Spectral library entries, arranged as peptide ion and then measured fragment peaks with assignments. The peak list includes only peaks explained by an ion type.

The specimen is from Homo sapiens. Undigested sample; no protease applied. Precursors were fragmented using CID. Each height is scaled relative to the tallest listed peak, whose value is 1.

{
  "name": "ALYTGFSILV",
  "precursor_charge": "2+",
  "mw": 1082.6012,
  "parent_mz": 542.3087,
  "masses": [314.207,348.191,431.286,635.316,635.379,653.329,736.426,853.444,966.526],
  "heights": [0.162,0.064,0.697,0.052,0.060,1.000,0.224,0.135,0.301],
  "ion": ["SIL internal","b3","y4","b6-H2O","y6","b6","y7","b8","b9"]
}
Match probability: 99%

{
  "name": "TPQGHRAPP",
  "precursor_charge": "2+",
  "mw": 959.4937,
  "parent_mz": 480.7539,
  "masses": [213.123,284.161,309.156,373.190,374.695,381.703,414.217,423.221,430.229,440.263,577.322,634.340,677.353,748.384,762.405],
  "heights": [0.551,0.059,0.188,0.293,0.068,0.065,0.067,0.351,0.455,0.151,0.086,0.616,0.481,1.000,0.187],
  "ion": ["y2","y3","b3-H2O","y7-NH3++","b7++","y7++","b8-H2O++","b8++","y8++","y4","y5","y6","b6","b7","y7"]
}
Match probability: 99%